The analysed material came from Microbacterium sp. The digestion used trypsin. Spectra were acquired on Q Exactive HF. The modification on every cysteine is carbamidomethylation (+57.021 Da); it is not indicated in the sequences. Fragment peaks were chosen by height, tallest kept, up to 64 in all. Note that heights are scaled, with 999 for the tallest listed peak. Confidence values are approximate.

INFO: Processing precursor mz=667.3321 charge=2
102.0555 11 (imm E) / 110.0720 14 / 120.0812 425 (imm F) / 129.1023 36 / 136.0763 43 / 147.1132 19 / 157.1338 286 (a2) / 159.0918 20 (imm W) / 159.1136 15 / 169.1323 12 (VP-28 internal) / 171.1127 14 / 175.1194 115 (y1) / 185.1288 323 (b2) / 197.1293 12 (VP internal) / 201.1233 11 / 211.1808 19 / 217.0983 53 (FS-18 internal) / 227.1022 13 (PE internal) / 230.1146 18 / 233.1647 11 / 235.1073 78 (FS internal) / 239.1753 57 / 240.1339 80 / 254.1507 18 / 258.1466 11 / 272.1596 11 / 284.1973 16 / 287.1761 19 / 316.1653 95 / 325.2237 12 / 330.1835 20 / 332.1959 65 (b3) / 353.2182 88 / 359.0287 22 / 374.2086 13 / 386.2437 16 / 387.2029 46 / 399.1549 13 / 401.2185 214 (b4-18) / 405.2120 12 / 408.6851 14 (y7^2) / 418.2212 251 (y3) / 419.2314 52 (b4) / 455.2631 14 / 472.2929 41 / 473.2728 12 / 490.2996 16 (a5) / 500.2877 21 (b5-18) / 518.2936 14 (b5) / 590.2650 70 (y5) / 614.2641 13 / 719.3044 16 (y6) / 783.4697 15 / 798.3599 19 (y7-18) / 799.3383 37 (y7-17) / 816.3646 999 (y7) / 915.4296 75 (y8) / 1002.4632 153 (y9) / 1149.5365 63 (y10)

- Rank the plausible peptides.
  ALFSVPEGDGWR, probability 0.99

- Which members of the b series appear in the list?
  b2, b3, b4 and b5.

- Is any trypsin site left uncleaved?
  No, none.